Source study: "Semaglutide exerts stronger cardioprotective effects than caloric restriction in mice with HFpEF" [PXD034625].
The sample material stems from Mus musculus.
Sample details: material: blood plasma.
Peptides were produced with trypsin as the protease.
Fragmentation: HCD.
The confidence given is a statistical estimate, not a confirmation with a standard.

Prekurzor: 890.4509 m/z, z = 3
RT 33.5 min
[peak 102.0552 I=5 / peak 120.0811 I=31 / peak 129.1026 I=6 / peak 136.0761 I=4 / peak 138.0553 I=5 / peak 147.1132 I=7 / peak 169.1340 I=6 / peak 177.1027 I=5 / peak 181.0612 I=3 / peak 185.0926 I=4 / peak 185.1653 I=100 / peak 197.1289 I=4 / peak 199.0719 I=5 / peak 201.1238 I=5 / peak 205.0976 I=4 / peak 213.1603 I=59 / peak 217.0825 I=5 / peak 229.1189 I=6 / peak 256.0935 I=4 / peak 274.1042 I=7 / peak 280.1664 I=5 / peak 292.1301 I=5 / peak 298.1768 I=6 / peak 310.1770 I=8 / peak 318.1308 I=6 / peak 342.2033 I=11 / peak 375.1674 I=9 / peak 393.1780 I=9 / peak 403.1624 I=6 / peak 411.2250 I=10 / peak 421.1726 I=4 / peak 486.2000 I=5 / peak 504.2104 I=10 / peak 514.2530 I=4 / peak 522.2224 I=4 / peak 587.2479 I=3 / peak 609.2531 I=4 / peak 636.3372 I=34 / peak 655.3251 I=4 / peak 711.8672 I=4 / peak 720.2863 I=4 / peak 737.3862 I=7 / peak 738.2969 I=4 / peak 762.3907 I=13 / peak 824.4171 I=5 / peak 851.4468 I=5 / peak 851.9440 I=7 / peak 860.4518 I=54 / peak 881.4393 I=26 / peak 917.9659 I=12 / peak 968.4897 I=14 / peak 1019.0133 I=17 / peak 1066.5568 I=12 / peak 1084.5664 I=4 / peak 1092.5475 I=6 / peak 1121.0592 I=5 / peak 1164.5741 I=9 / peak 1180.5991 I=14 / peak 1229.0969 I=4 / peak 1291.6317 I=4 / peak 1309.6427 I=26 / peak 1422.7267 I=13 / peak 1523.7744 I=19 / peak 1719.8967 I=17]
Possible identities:
1. LVESGFTTDPVTIENK[Carbamidomethyl]GSTPQTYK - 90%
Chemical formula: C117H185N29O42 | Calculated mass: 2668.3232 Da | Precursor error: +2.9 ppm | Share of listed intensity explained: 92% | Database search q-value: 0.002 | From protein: Immunoglobulin heavy constant mu (Ighm, P01872) | Organism: Mus musculus
Fragment annotation:
[peak 102.0552 I=5 Imm-E / peak 120.0811 I=31 Imm-F / peak 129.1026 I=6 y1-18 / peak 136.0761 I=4 Imm-Y / peak 138.0553 I=5 none / peak 147.1132 I=7 y1 / peak 169.1340 I=6 int(PV-28) / peak 177.1027 I=5 int(GF-28) / peak 181.0612 I=3 none / peak 185.0926 I=4 none / peak 185.1653 I=100 a2 / peak 197.1289 I=4 int(PV) / peak 199.0719 I=5 int(ES-18) / peak 201.1238 I=5 int(VT) / peak 205.0976 I=4 int(GF) / peak 213.1603 I=59 b2 / peak 217.0825 I=5 int(ES) / peak 229.1189 I=6 int(VE) / peak 256.0935 I=4 int(ESG-18) / peak 274.1042 I=7 int(ESG) / peak 280.1664 I=5 int(PVT-18) / peak 292.1301 I=5 int(SGF) / peak 298.1768 I=6 int(PVT) / peak 310.1770 I=8 y2 / peak 318.1308 I=6 int(TTD) / peak 342.2033 I=11 b3 / peak 375.1674 I=9 int(QTY-18) / peak 393.1780 I=9 int(QTY) / peak 403.1624 I=6 none / peak 411.2250 I=10 y3 / peak 421.1726 I=4 int(ESGF) / peak 486.2000 I=5 none / peak 504.2104 I=10 none / peak 514.2530 I=4 none / peak 522.2224 I=4 none / peak 587.2479 I=3 none / peak 609.2531 I=4 none / peak 636.3372 I=34 y5 / peak 655.3251 I=4 y11^2 / peak 711.8672 I=4 y12^2 / peak 720.2863 I=4 none / peak 737.3862 I=7 y6 / peak 738.2969 I=4 none / peak 762.3907 I=13 y13^2 / peak 824.4171 I=5 y7 / peak 851.4468 I=5 y15-18^2 / peak 851.9440 I=7 y15-17^2 / peak 860.4518 I=54 y15^2 / peak 881.4393 I=26 y8 / peak 917.9659 I=12 y16^2 / peak 968.4897 I=14 y17^2 / peak 1019.0133 I=17 y18^2 / peak 1066.5568 I=12 y9 / peak 1084.5664 I=4 none / peak 1092.5475 I=6 y19^2 / peak 1121.0592 I=5 y20^2 / peak 1164.5741 I=9 y21^2 / peak 1180.5991 I=14 y10 / peak 1229.0969 I=4 y22^2 / peak 1291.6317 I=4 y11-18 / peak 1309.6427 I=26 y11 / peak 1422.7267 I=13 y12 / peak 1523.7744 I=19 y13 / peak 1719.8967 I=17 y15]